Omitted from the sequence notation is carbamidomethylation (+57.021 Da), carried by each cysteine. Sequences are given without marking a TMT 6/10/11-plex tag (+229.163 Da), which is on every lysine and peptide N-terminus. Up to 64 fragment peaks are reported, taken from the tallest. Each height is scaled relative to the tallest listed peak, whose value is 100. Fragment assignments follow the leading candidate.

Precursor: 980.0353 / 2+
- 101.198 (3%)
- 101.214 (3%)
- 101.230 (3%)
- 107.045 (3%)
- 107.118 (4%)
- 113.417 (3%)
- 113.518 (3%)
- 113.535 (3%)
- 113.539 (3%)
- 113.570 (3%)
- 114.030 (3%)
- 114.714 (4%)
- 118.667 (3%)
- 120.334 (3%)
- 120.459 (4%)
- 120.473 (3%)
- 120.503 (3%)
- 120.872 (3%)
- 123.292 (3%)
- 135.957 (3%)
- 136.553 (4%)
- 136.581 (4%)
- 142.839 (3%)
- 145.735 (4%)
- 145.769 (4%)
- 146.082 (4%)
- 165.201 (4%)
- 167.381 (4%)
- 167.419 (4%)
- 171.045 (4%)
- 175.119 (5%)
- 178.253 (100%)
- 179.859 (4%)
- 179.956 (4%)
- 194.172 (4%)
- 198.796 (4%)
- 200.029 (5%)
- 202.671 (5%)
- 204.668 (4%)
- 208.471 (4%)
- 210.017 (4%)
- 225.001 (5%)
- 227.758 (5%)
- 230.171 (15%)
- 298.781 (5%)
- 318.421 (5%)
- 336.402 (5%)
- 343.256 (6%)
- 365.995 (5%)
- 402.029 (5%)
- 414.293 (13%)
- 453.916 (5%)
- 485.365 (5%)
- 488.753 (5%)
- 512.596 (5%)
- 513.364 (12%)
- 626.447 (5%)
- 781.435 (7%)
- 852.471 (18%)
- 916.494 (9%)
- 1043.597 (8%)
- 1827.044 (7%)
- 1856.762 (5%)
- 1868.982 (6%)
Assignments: y1 +R 175.119 | b1 +I 343.256 | b2 +A 414.293 | b3 +V 513.364 | b4 +L 626.447 | b9 1043.597 | y8-CH4SO 781.435 | y9-CH4SO 852.471 | a3 485.365 | intact tag 230.171
Interpretation: IAVLTSGGDAPGM[+15.9949]NAAIR (90%)
PTMs: oxidation on M13; Chemical formula: C80[13C]4H144N23[15N]O27S; Precursor error: +5.2 ppm; Explained intensity: 23%; Backbone bonds with an ion: 6 of 17; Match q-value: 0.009; Protein match: ATP-dependent 6-phosphofructokinase (pfkA, B8FYU5)

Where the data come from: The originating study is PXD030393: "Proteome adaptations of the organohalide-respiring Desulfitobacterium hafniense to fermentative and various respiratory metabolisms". The sample was obtained from Desulfitobacterium hafniense DCB-2. Conditions of this sample: strain: DCB-2; material: cells; extract: OFF-Gel peptide fraction; fraction: 04. Protein digestion was performed with trypsin. The instrument in this experiment was Orbitrap Fusion Lumos; ions were fragmented by HCD.